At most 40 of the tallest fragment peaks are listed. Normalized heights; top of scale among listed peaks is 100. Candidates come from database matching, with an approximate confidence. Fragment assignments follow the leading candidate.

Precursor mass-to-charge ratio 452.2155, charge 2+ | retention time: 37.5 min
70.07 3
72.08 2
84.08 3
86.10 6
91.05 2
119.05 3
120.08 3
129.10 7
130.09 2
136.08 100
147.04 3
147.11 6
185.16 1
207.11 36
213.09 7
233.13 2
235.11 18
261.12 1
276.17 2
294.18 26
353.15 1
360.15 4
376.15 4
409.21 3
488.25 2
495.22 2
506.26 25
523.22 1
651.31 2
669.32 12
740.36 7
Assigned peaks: y1 = 147.11 | y2 = 294.18 | y3 = 409.21 | y4 = 506.26 | y5 = 669.32 | y6 = 740.36 | b2 = 235.11 | b4 = 495.22 | y1-H2O = 129.10 | y1-NH3 = 130.09 | y2-H2O = 276.17 | y4-H2O = 488.25 | y5-H2O = 651.31 | a2 = 207.11 | PD internal = 213.09 | YP-CO internal = 233.13 | YP internal = 261.12 | PDF internal = 360.15 | YPD internal = 376.15 | YPDF internal = 523.22 | imm P = 70.07 | imm K-NH3 = 84.08 | imm F = 120.08 | imm Y = 136.08
Ranking:
1. YAYPDFK	0.99
Monoisotopic mass: 902.4174 Da | Precursor mass error: -1.1 ppm | Bonds covered: 6 of 6 | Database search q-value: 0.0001 | Source protein: Serine/threonine-protein kinase RIO2 (RIO2, P40160) | Protein positions: 306-312 | Neutral mass: 902.416 Da

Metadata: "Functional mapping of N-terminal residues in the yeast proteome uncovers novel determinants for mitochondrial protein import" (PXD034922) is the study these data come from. Species of origin: Saccharomyces cerevisiae. IgG affinity purification of protein A-tagged NAT subunits with ribosomes; overnight trypsin digestion; nanoLC C18 50 cm column, 98 min gradient; Q Exactive Plus, positive mode, Top20 data-dependent HCD. Conditions of this sample: strain: BY4741; material: cells; genotype: ARD1-protein A tagged; treatment: bait Ard1p (NatA); extract: IgG affinity purification of translating ribosomes (sel-TRAP). The enzyme used for digestion was trypsin. MS2 fragmentation method: HCD.